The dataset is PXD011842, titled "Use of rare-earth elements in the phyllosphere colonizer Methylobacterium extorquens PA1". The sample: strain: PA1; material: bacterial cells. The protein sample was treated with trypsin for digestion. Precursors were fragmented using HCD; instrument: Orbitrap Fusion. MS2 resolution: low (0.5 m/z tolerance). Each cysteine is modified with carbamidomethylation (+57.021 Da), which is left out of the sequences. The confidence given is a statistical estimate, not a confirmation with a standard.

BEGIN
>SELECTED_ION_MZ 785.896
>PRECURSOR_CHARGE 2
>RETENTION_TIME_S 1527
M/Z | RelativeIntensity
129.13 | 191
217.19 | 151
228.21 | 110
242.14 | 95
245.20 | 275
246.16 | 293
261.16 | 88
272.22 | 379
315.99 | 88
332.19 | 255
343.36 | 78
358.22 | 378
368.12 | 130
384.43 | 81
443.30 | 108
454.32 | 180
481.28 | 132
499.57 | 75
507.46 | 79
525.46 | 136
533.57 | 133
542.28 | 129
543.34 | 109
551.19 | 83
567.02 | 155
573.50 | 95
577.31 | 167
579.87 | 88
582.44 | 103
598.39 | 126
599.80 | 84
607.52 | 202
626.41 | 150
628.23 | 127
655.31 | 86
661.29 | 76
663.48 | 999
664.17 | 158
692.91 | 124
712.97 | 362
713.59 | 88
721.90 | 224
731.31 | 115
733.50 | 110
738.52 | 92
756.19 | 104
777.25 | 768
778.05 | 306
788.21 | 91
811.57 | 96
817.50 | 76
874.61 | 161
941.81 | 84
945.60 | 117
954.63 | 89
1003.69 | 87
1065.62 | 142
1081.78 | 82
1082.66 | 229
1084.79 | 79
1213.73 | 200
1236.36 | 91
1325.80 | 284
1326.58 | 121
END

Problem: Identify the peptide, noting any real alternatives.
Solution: MLLMHANNREDVK, 99%

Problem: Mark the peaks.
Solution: 129.13 = y1-H2O, 217.19 = a2, 228.21 = y2-H2O or b2-NH3, 245.20 = b2, 246.16 = y2, 343.36 = y3-H2O, 358.22 = b3, 598.39 = a5 or y10-H2O(2+), 607.52 = y10(2+), 626.41 = b5, 663.48 = b11(2+), 664.17 = y11(2+), 712.97 = b12(2+), 777.25 = precursor-H2O(2+), 811.57 = b7, 874.61 = y7, 945.60 = y8, 1065.62 = y9-NH3, 1081.78 = b9, 1082.66 = y9, 1213.73 = y10, 1325.80 = b11